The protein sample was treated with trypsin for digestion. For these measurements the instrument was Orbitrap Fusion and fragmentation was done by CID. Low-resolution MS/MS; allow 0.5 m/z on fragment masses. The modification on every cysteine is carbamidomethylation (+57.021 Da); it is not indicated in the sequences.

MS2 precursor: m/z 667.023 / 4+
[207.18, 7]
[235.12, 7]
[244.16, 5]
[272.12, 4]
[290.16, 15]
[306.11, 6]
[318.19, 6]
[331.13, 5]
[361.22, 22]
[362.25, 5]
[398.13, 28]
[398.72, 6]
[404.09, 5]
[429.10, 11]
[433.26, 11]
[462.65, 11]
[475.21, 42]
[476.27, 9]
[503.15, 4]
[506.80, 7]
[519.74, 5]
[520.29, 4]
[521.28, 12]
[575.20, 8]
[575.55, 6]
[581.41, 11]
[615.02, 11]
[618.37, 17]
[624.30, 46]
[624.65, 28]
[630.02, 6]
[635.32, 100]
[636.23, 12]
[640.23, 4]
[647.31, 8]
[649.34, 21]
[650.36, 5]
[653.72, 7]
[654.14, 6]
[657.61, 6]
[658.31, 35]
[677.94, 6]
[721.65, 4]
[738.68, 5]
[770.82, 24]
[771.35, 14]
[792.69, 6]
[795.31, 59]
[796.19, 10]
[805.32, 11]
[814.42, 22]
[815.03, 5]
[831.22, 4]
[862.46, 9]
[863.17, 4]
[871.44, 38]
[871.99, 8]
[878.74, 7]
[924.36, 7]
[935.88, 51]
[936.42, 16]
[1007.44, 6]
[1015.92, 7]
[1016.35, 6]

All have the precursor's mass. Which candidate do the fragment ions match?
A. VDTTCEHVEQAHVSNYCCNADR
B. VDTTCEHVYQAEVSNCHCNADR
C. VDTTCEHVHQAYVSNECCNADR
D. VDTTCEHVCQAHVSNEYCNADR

The answer is VDTTCEHVHQAYVSNECCNADR, option C. Matching b and y ions: 18 for A, 13 for B, 25 for C and 13 for D.

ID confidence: secure, 99%
Annotated peaks:
y2-H2O: 272.12
y2: 290.16
y5 2+: 318.19
y3: 361.22
y3 iso1: 362.25
y6 2+: 398.13
y7 2+: 462.65
y4: 475.21
y4 iso1: 476.27
y8 2+: 519.74
b15 3+: 581.41
b16 3+: 624.30
y5: 635.32
y5 iso1: 636.23
b13 2+: 770.82
y6: 795.31
y6 iso1: 796.19
b14-H2O 2+: 805.32
b14 2+: 814.42
y14 2+ or b15-H2O 2+: 862.46
b15 2+: 871.44
b16 2+: 935.88
b17 2+: 1015.92